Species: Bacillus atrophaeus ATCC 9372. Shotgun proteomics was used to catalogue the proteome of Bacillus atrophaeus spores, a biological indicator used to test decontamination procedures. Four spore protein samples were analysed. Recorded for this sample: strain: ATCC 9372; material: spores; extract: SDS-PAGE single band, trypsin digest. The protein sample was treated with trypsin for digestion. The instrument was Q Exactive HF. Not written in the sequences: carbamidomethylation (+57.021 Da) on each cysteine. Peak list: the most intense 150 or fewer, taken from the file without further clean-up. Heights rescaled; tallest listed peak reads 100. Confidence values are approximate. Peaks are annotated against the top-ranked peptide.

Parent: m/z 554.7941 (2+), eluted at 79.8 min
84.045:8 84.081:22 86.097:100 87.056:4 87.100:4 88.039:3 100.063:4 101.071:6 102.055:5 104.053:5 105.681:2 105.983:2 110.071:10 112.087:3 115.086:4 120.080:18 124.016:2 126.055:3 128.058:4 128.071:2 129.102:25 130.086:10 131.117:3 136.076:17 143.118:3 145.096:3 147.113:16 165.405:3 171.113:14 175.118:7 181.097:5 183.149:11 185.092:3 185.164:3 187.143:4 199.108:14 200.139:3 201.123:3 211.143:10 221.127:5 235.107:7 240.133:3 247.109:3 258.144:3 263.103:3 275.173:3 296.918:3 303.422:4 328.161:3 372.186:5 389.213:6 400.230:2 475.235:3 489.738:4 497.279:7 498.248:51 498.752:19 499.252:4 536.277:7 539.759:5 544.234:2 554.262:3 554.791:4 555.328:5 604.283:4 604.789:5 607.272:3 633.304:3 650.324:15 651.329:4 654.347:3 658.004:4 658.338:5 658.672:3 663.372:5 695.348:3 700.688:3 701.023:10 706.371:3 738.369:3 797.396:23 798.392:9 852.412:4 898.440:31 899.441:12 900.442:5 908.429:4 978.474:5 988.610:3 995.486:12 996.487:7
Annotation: 147.113: y1 +K; 275.173: y2 +Q; 389.213: y3 +N; 536.277: y4 +F; 650.324: y5 +N; 797.396: y6 +F; 898.440: y7 +T; 995.486: y8 +P; 498.248: y8++; 211.143: b2 +IP; 129.102: y1-H2O; 130.086: y1-NH3; 258.144: y2-NH3; 372.186: y3-NH3; 633.304: y5-NH3; 978.474: y8-NH3; 489.738: y8-NH3++; 183.149: a2; 554.791: precursor++; 171.113: internal PT-CO; 181.097: internal PT-H2O; 199.108: internal PT; 84.045: Imm-Q-NH3; 84.081: Imm-K-NH3; 86.097: Imm-L/I; 87.056: Imm-N; 101.071: Imm-Q; 120.080: Imm-F; 87.100: Imm-L/I iso1; 498.752: y8++ iso1; 499.252: y8++ iso2; 651.329: y5 iso1; 798.392: y6 iso1; 899.441: y7 iso1; 900.442: y7 iso2; 996.487: y8 iso1
Call: IPTFNFNQK - 0.99
Mods: none
Calculated mass: 1107.5713 Da
Error: +2.1 ppm
Taxon: Bacillus atrophaeus
Neutral mass: 1107.574 Da
Stretches of unproven order: none